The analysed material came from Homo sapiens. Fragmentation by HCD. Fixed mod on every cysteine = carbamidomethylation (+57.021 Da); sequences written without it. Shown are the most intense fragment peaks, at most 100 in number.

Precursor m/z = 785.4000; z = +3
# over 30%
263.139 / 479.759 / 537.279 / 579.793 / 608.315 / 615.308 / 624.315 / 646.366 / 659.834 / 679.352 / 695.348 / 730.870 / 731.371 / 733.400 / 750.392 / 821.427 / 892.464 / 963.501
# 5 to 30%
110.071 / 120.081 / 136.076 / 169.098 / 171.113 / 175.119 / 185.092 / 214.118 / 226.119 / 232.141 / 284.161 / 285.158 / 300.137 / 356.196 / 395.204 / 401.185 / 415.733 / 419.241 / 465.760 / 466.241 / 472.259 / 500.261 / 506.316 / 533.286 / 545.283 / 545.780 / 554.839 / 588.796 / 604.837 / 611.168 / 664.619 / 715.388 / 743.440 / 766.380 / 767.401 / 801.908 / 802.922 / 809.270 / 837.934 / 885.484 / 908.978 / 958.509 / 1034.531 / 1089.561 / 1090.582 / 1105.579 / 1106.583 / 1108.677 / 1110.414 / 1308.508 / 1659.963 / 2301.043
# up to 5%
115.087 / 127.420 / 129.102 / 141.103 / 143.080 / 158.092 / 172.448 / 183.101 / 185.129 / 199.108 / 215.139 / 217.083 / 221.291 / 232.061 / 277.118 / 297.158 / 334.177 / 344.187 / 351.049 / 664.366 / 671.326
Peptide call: [Acetyl]-AGLHNISPQMSAAAAAAAAAAAYGR
Chance of being right: 90%
Precursor error: +7.8 ppm
Share of listed intensity explained: 32%
Bonds covered: 14 of 24
Peak assignments:
y1 175.119
y2 232.141
y3 395.204
y4 466.241
y5 537.279
y6 608.315
y7 679.352
y8 750.392
y9 821.427
y10 892.464
y11 963.501
y12 1034.531
y13 1105.579
b3 284.161
y1-17 158.092
a2 143.080
int(AAA) 214.118
int(AAAA) 285.158
imm. H 110.071
imm. Y 136.076
y13 13C 1106.583